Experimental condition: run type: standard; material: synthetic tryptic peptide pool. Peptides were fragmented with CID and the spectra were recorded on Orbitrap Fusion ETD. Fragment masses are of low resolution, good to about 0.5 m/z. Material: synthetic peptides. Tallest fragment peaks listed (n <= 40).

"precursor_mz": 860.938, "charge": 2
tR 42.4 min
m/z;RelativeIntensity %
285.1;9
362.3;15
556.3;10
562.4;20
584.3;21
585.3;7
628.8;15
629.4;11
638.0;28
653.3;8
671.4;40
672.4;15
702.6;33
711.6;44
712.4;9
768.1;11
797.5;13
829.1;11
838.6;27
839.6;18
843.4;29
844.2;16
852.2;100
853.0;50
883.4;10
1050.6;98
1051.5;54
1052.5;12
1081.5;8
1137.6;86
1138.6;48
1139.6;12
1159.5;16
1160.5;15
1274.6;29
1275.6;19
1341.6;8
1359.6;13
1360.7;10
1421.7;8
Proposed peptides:
  WLFHSPDYISISQK [confident]
Chemical formula: C82H117N19O22; Calculated mass: 1719.8621 Da; Cleavages seen: 8 of 13; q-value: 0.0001; Observed mass: 1719.861 Da; Order not shown by the fragments: P6-D7, Y8-I9, S10-I11, S12-K14
Annotated peaks: {"y(3)": 362.3, "a(4)": 556.3, "y(5)": 562.4, "b(4)": 584.3, "b(4) iso1": 585.3, "y(11)-H2O++": 628.8, "y(11)++": 638.0, "b(5)-H2O": 653.3, "b(5)": 671.4, "b(5) iso1": 672.4, "y(12)-H2O++": 702.6, "y(12)++": 711.6, "y(13)++": 768.1, "y(7)": 838.6, "y(7) iso1": 839.6, "prec-H2O++": 852.2, "b(7)": 883.4, "y(9)": 1050.6, "y(9) iso1": 1051.5, "y(10)": 1137.6, "y(10) iso1": 1138.6, "b(9)": 1159.5, "b(9) iso1": 1160.5, "y(11)": 1274.6, "y(11) iso1": 1275.6, "b(11)-H2O": 1341.6, "b(11)": 1359.6, "b(11) iso1": 1360.7, "y(12)": 1421.7}